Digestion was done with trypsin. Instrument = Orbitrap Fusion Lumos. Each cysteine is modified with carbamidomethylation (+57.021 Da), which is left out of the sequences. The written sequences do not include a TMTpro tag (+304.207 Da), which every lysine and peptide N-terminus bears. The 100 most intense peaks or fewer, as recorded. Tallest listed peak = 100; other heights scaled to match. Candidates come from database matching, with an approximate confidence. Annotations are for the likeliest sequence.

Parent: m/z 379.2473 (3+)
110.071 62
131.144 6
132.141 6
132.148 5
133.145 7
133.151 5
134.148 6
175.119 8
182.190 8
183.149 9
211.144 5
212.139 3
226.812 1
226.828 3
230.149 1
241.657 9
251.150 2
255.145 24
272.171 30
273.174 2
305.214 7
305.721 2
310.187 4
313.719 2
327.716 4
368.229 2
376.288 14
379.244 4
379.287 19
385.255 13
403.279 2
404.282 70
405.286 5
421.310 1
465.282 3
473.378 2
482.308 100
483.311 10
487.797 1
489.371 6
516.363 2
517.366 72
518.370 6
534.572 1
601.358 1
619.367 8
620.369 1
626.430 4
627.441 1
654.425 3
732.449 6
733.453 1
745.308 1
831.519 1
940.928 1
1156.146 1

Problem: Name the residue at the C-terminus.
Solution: The residue is arginine (R).

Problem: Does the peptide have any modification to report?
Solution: None.

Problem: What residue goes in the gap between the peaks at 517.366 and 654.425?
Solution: The gap is 137.059, which matches histidine (H), residue mass 137.059.

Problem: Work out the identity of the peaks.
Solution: H immonium 110.071 | tag reporter 131.144 | tag reporter 132.141 | tag reporter 132.148 | tag reporter 133.145 | tag reporter 133.151 | tag reporter 134.148 | y1 175.119 | internal PL-CO 183.149 | internal PL 211.144 | y4^2+ 241.657 | internal LH 251.150 | y2-NH3 255.145 | y2 272.171 | y2 13C 273.174 | whole tag 305.214 | y5^2+ 310.187 | b3^2+ 327.716 | y3-NH3 368.229 | a1 376.288 | prec^3+ 379.244 | y3 385.255 | b1 404.282 | b1 13C 405.286 | y4-NH3 465.282 | y4 482.308 | y4 13C 483.311 | a2 489.371 | b2 517.366 | b2 13C 518.370 | y5 619.367 | y5 13C 620.369 | a3 626.430 | b3 654.425 | y6 732.449 | y6 13C 733.453

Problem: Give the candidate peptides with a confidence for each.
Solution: VLHPLPR, 99%

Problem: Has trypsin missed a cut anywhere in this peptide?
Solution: Count: 0.

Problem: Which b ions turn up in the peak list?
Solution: b1, b2 and b3.

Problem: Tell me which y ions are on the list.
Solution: y1, y2, y3, y4, y5 and y6.